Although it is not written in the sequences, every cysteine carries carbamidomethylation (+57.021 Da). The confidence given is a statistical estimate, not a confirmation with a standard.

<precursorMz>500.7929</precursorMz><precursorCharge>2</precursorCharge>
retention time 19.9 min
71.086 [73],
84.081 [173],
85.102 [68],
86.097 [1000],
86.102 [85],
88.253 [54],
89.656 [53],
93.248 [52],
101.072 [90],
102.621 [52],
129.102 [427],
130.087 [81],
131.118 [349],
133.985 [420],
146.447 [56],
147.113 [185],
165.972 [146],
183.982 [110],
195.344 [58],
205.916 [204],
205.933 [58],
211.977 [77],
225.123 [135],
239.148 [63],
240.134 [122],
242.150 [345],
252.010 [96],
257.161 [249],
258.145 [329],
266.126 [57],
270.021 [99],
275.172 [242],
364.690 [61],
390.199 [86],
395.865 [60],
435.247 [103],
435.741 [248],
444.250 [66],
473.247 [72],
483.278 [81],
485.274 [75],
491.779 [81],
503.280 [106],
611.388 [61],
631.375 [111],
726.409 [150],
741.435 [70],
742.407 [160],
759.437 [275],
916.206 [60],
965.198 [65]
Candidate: LQQKLDQK
Match confidence: 99%
Modifications: none
Calculated mass: 999.5713 Da
Precursor error: -0.0 ppm
Matched intensity: 62%
What each peak is: 84.081 -> imm(K-NH3); 86.097 -> imm(L/I); 101.072 -> imm(Q); 129.102 -> y1-H2O; 130.087 -> y1-NH3; 147.113 -> y1; 225.123 -> b2-NH3; 242.150 -> b2; 257.161 -> y2-H2O; 258.145 -> y2-NH3; 275.172 -> y2; 390.199 -> y3; 435.247 -> y7-H2O^2; 435.741 -> y7-NH3^2; 444.250 -> y7^2; 485.274 -> y4-H2O; 503.280 -> y4; 611.388 -> b5; 631.375 -> y5; 726.409 -> b6; 742.407 -> y6-NH3; 759.437 -> y6

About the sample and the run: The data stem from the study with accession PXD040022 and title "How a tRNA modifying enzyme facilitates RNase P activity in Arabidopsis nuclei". The sample was prepared from Nicotiana benthamiana. The sample: material: leaves; extract: immunoprecipitation. enzyme=trypsin. Mass spectrometer used: Q Exactive.